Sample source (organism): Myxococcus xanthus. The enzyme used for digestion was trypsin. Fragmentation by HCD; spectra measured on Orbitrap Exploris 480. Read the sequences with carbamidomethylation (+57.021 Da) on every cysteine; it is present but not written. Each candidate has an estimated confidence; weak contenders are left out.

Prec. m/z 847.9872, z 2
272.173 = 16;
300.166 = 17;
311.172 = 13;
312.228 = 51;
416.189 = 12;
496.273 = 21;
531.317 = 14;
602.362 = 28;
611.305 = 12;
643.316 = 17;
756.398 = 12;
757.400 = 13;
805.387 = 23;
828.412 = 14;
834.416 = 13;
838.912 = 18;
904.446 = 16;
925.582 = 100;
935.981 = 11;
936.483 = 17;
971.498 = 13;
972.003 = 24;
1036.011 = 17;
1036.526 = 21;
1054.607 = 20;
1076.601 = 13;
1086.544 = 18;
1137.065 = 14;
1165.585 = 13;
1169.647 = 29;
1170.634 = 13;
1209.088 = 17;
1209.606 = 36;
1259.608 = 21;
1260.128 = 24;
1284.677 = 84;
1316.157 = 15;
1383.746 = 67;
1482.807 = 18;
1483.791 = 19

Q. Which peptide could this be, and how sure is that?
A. VLVVDDEPLLASVLGR, secure

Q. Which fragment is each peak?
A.
y(6) 602.362
y(9) 925.582
y(11) 1169.647
y(12) 1284.677
y(13) 1383.746
y(14) 1482.807
b(3) 312.228